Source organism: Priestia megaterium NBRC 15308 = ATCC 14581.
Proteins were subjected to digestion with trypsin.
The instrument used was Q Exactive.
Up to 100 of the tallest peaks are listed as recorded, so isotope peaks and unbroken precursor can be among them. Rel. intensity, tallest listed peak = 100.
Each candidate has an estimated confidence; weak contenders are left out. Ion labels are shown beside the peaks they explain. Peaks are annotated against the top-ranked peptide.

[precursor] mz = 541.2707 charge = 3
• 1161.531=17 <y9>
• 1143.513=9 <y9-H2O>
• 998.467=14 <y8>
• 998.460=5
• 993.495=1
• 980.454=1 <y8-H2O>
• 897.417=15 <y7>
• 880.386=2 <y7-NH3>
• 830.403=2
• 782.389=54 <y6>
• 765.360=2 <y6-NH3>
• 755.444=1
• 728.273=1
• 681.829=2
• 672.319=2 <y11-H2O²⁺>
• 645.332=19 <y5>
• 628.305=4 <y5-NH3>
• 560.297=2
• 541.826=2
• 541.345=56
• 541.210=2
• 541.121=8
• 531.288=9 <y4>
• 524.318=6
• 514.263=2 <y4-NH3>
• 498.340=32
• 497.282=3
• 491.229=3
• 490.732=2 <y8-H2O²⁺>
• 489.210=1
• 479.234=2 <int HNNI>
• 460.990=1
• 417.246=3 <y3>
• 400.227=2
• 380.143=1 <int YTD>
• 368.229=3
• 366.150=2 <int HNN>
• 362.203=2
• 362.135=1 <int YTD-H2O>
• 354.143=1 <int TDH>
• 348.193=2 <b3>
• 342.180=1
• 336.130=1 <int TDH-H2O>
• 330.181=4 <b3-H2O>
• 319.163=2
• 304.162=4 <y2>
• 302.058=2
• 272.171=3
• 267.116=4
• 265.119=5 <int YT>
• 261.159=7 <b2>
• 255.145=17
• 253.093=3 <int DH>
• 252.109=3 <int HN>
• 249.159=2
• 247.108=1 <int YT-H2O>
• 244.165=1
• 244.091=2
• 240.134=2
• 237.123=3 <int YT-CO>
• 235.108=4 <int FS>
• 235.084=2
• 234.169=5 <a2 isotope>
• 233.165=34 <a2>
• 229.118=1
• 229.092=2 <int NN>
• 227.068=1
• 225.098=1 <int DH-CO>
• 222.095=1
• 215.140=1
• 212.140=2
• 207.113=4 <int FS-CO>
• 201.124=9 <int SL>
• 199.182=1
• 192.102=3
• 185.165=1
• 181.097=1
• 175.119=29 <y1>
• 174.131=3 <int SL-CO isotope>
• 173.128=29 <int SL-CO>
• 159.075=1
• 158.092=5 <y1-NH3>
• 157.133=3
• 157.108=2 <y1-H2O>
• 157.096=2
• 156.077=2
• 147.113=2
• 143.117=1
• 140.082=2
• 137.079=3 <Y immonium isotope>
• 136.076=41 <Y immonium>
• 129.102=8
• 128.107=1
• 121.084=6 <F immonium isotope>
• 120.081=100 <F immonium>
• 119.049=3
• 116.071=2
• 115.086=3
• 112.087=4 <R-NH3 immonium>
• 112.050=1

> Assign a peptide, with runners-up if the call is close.
LFSLYTDHNNIER
Estimated confidence: 99%
Competing matches: none close